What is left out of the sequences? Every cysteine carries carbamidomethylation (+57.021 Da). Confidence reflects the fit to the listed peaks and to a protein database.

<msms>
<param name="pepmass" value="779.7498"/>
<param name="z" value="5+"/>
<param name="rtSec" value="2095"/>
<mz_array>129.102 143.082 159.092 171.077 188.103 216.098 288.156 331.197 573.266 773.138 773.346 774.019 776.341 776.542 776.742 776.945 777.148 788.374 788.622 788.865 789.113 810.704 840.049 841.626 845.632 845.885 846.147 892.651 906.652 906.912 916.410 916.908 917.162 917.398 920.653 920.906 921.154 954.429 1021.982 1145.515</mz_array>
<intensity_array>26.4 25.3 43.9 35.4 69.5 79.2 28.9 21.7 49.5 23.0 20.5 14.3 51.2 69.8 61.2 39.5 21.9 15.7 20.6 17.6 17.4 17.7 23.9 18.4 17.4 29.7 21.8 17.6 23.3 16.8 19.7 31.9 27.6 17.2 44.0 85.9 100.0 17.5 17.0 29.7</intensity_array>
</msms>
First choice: NTGGWNDYKNNNSSNWGGGRPDEKTPSSWNENPSK
ID confidence: 0.60
Other contenders: none in contention
Peak labels: y3 (331.197), y10 (1145.515), y10++ (573.266), y19++ (1021.982), y22+++ (810.704), b2 (216.098), b25+++ (917.398), y1-H2O (129.102), a2 (188.103), prec-NH3^5 (776.341), imm W (159.092), prec-NH3^5 isotope (776.542), prec-NH3^5 2nd isotope (776.742), prec-NH3^5 3rd isotope (776.945)

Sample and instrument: Organism of origin: Homo sapiens. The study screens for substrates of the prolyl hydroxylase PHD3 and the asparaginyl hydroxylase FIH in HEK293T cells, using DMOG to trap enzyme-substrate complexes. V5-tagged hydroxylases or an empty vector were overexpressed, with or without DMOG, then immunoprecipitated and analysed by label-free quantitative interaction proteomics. The proteins underwent trypsin digestion. Precursor fragmentation: HCD.